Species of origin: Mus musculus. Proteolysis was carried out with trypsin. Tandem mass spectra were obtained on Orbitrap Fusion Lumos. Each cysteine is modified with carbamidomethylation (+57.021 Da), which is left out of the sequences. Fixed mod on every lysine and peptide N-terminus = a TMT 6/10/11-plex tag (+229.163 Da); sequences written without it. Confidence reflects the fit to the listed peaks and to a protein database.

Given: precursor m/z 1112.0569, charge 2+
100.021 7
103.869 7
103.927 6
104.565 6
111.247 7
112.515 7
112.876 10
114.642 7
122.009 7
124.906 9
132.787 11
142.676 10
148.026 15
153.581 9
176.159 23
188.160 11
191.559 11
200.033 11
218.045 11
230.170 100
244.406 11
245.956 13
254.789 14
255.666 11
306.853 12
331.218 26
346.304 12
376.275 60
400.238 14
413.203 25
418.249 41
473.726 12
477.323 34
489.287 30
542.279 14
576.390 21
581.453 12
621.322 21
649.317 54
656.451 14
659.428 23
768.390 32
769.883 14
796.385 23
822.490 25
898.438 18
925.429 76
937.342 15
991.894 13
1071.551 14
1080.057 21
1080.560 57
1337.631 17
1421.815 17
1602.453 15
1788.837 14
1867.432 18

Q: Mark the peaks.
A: y1 = 376.28, y2 = 477.32, y3 = 576.39, b1 = 331.22, b2 = 418.25, b3 = 489.29, b4 = 649.32, b5 = 796.39, b6 = 925.43, b10 = 1337.63, y4-64 = 659.43, y5-64 = 822.49, y13-17 = 1788.84, b2-18 = 400.24, a4 = 621.32, a5 = 768.39, precursor-64^2+ = 1080.06, internal-PSLD = 413.20, whole tag = 230.17

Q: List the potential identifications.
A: TSACFEPSLDYM[Oxidation]VTK (99%)

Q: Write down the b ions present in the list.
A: b1, b2, b3, b4, b5, b6 and b10.

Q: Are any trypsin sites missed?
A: No site was missed.